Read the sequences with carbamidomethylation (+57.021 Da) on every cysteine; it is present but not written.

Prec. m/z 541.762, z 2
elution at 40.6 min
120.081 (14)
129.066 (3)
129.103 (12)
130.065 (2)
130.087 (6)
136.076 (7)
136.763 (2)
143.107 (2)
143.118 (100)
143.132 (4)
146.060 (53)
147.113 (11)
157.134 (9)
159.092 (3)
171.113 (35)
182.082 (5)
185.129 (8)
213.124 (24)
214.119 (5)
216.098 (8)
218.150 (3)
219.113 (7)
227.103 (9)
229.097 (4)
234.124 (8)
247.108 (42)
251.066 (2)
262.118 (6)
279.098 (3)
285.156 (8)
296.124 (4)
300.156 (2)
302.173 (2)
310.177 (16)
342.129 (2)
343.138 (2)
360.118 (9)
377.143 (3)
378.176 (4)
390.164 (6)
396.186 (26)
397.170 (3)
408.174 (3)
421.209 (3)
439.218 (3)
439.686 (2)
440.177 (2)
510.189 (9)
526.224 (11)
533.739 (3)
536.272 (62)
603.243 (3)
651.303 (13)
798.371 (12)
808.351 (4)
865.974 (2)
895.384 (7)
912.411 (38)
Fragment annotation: 147.113: y1; 310.177: y2; 439.218: y3; 536.272: y4; 651.303: y5; 798.371: y6; 912.411: y7; 171.113: b2; 285.156: b3; 129.103: y1-H2O; 130.087: y1-NH3; 421.209: y3-H2O; 895.384: y7-NH3; 143.118: a2; 214.119: internal-VN; 227.103: internal-PE; 234.124: internal-NF-CO; 262.118: internal-NF; 342.129: internal-DPE; 377.143: internal-NFD; 390.164: internal-PEY; 120.081: imm(F); 136.076: imm(Y)
Ranked matches:
  AVNFDPEYK 0.99
Calculated mass: 1081.5080 Da | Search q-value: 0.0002 | Taxon: Aspergillus oryzae

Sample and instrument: The study covers Lathyrus oleraceus and Aspergillus oryzae RIB40. Sample details: material: aqueous extract of colonized pea; time: 7 days; medium: whole yellow pea (solid-state fermentation). Cleaved with trypsin. The experiment used Orbitrap Exploris 480 as its mass spectrometer.